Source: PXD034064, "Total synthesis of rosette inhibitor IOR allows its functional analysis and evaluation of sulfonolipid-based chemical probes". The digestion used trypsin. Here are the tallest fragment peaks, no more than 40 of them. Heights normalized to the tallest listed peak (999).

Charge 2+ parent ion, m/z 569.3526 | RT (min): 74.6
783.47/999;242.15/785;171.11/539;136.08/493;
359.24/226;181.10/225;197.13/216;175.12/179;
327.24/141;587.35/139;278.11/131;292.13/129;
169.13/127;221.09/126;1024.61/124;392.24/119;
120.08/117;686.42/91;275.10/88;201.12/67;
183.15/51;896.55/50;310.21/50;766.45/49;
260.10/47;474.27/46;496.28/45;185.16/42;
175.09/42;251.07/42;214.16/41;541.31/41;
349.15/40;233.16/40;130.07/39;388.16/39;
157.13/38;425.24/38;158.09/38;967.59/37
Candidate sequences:
  IGALPVLDAIR (confidence 0.99)
Modified residues: none; Molecular formula: C52H92N14O14; Precursor mass error: -1.0 ppm; Share of listed intensity explained: 67%; Neutral mass: 1136.691 Da; Stretches of unproven order: A9-I10
Labelled peaks: y7 783.47, b3 242.15, b2 171.11, y3 359.24, internal-PV 197.13, y1 175.12, y5 587.35, internal-PV-CO 169.13, y10 1024.61, y7++ 392.24, y6 686.42, y8 896.55, internal-LPV 310.21, y7-NH3 766.45, y4 474.27, internal-PVLDA 496.28, a3 214.16, internal-PVLD 425.24, y1-NH3 158.09, y9 967.59